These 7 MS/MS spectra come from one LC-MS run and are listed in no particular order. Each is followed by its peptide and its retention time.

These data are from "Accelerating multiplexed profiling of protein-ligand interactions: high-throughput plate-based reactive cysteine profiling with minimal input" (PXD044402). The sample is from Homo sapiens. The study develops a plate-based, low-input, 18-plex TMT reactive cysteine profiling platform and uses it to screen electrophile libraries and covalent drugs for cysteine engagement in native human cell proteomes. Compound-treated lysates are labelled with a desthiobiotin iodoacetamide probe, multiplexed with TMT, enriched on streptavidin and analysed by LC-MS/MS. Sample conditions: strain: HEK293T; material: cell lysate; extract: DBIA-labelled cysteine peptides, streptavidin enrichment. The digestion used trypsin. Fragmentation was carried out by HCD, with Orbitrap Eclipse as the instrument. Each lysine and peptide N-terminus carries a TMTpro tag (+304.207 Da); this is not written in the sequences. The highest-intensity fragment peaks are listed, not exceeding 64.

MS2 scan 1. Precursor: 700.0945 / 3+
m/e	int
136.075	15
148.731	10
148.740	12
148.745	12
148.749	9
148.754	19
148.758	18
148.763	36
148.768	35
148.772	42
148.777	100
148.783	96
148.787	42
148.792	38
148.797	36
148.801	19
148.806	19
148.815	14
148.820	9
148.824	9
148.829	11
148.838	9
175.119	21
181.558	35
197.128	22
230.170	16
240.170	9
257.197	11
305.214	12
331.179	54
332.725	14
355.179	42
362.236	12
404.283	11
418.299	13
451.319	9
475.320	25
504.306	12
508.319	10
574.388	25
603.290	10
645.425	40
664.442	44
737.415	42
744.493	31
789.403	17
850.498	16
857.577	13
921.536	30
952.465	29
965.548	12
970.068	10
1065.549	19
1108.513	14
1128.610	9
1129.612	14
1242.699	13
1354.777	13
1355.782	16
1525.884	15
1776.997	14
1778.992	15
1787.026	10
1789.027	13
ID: GLVAVLLYWDGKR
Match confidence: 0.99
Peak assignments: y1 175.119, y3 664.442, y3^2 332.725, y5 965.548, y6 1128.610, y8 1354.777, b1 362.236, b2 475.320, b3 574.388, b4 645.425, b5 744.493, b6 857.577, immonium Y 136.075, intact tag 305.214, y8 M+1 1355.782
tR = 127.8 min

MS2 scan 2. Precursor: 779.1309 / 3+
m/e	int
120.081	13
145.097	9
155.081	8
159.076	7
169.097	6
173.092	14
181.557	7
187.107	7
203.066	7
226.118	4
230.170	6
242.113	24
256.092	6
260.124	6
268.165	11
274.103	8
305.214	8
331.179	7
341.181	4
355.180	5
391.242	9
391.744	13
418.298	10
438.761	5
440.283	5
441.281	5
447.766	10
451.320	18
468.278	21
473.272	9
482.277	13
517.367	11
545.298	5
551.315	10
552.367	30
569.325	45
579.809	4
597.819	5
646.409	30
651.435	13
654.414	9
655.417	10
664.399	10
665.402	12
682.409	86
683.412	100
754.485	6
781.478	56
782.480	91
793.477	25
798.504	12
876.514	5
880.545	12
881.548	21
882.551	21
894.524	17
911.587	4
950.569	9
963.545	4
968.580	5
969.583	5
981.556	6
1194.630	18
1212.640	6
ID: LVEFTSSGSVLLFVTK
Match confidence: 0.99
Peak assignments: y1 451.320, y2 552.367, y3 651.435, y4 798.504, y5 911.587, b1 418.298, b2 517.367, b3 646.409, b4 793.477, b5 894.524, b6 981.556, b9 1212.640, y4-17 781.478, y4-17^2 391.242, b5-18 876.514, b6-18 963.545, b9-18 1194.630, immonium F 120.081, intact tag 305.214
tR = 143.2 min

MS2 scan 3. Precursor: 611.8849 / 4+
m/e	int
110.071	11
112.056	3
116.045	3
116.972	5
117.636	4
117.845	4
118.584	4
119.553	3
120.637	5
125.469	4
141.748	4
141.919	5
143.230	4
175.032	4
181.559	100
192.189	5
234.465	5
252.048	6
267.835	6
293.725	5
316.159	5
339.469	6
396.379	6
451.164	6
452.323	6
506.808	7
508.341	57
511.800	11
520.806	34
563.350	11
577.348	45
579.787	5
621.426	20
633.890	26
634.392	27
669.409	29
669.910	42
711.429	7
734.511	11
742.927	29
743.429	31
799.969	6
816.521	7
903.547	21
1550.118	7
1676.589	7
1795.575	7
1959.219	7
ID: ILGDLSHLLAM[Oxidation]ILLLGK
Match confidence: 0.99
Peak assignments: y2 508.341, y3 621.426, y4 734.511, b5 816.521, b6 903.547, b7^2 520.806, b8^2 577.348, b9^2 633.890, b10^2 669.409, b11^2 742.927, b7-18^2 511.800, immonium H 110.071, b9^2 M+1 634.392, b10^2 M+1 669.910, b11^2 M+1 743.429
tR = 179.8 min

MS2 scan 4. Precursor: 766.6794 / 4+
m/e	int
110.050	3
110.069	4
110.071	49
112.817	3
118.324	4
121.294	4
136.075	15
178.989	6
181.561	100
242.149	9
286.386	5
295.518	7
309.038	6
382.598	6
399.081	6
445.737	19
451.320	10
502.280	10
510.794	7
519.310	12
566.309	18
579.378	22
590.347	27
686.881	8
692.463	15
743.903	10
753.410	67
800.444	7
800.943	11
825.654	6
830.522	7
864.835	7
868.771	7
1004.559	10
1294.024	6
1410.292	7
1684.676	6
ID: VDAYHLQLQNLLYEVMHLQK
Match confidence: 0.99
Peak assignments: y1 451.320, y2 579.378, y3 692.463, b2 519.310, b3 590.347, b4 753.410, b5^2 445.737, b6^2 502.280, b7^2 566.309, b9^2 686.881, b10^2 743.903, b11^2 800.444, int. LQ 242.149, immonium H 110.071, immonium Y 136.075, b11^2 M+1 800.943
tR = 150.3 min

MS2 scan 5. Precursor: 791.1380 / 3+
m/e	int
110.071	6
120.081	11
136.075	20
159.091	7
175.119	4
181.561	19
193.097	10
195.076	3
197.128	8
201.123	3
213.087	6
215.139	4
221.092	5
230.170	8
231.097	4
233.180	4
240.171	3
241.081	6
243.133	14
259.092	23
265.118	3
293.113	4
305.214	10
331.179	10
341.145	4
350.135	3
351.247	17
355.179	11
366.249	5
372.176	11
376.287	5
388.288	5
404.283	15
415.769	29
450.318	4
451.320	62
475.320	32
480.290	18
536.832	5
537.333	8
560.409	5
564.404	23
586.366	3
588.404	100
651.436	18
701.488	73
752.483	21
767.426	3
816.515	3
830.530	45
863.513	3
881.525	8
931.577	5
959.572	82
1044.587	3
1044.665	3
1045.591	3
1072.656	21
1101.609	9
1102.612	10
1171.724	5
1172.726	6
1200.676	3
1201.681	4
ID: VAIIEELVVGYETSLK
Match confidence: 0.99
Peak assignments: y1 451.320, y2 564.404, y3 651.436, y4 752.483, y5 881.525, y6 1044.587, y7 1101.609, y8 1200.676, b1 404.283, b2 475.320, b3 588.404, b4 701.488, b5 830.530, b6 959.572, b7 1072.656, b8 1171.724, y5-18 863.513, a1 376.287, a3 560.409, a6 931.577, a7 1044.665, int. GY-28 193.097, int. SL 201.123, int. ET-18 213.087, int. IE-28 215.139, int. GY 221.092, int. ET 231.097, int. EE-18 241.081, int. IE 243.133, int. EE 259.092, int. YE-28 265.118, int. YE 293.113, int. GYE 350.135, int. IEE 372.176, immonium Y 136.075, intact tag 305.214, y6 M+1 1045.591, y7 M+1 1102.612, b8 M+1 1172.726, y8 M+1 1201.681
tR = 178.1 min

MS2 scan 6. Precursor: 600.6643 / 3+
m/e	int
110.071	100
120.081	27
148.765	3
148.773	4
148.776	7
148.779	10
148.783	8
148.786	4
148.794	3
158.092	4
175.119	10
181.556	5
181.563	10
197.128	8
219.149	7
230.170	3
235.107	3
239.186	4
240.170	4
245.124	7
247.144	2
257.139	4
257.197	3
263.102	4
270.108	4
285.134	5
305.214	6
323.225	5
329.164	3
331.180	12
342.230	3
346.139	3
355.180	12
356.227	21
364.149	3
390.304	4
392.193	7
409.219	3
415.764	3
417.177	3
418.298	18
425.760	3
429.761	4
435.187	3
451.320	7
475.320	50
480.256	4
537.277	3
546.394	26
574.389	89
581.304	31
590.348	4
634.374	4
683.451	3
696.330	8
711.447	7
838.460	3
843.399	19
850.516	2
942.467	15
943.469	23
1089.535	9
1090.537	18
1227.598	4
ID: IGVHFVFDTAFSR
Match confidence: 0.99
Peak assignments: y1 175.119, y3 409.219, y4 480.256, y5 581.304, y6 696.330, y7 843.399, y8 942.467, y9 1089.535, b1 418.298, b2 475.320, b3 574.389, b4 711.447, b4^2 356.227, b5^2 429.761, y1-17 158.092, y2-17 245.124, y3-17 392.193, a1 390.304, a3 546.394, a4 683.451, int. FV-28 219.149, int. FS 235.107, int. FV 247.144, int. HF-28 257.139, int. FD 263.102, int. HF 285.134, int. FDT-18 346.139, int. FDT 364.149, int. FDTA 435.187, immonium H 110.071, immonium F 120.081, intact tag 305.214
tR = 85.5 min

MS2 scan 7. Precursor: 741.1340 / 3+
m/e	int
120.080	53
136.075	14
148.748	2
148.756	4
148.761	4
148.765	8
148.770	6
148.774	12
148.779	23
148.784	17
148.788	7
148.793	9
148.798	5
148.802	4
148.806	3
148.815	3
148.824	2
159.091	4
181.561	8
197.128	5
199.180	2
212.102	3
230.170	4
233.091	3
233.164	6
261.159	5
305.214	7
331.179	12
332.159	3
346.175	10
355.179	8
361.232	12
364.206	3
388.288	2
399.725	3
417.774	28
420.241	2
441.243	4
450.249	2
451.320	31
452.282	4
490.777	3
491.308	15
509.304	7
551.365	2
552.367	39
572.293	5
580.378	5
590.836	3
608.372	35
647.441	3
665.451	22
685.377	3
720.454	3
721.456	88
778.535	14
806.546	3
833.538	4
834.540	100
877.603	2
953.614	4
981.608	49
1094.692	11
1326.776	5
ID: FGVLLFLYSVLLTK
Match confidence: 0.99
Peak assignments: y1 451.320, y2 552.367, y3 665.451, y4 778.535, y5 877.603, b1 452.282, b2 509.304, b3 608.372, b4 721.456, b5 834.540, b6 981.608, b7 1094.692, y3-18 647.441, b9-18 1326.776, a3 580.378, a5 806.546, a6 953.614, int. LF-28 233.164, int. LF 261.159, immonium F 120.080, immonium Y 136.075, intact tag 305.214
tR = 180.0 min